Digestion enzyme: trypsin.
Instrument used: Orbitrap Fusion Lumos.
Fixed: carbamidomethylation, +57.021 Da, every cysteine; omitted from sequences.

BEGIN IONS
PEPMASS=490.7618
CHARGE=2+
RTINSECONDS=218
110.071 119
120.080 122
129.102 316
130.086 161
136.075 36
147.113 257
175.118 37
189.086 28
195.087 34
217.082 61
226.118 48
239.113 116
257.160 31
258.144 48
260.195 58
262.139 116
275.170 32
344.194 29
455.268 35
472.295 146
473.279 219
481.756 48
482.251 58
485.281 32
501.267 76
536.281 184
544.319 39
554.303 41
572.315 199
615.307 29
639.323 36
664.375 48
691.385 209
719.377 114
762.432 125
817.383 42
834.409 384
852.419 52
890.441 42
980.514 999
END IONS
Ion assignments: 147.113 = y1 | 262.139 = y2 | 485.281 = b5 | 572.315 = b6 | 719.377 = b7 | 834.409 = b8 | 129.102 = y1-18 | 130.086 = y1-17 | 554.303 = b6-18 | 817.383 = b8-17 | 544.319 = a6 | 691.385 = a7 | 481.756 = parent-18^2 | 482.251 = parent-17^2 | 980.514 = parent | 120.080 = imm(F)
Assignment: RLASGSFDK
Confidence in the match: confident
Chemical formula: C42H69N13O14 | Calculated mass: 979.5087 Da | Intensity explained: 65% | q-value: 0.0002 | Neutral mass: 979.509 Da | Residues the ladder does not order: R1-G5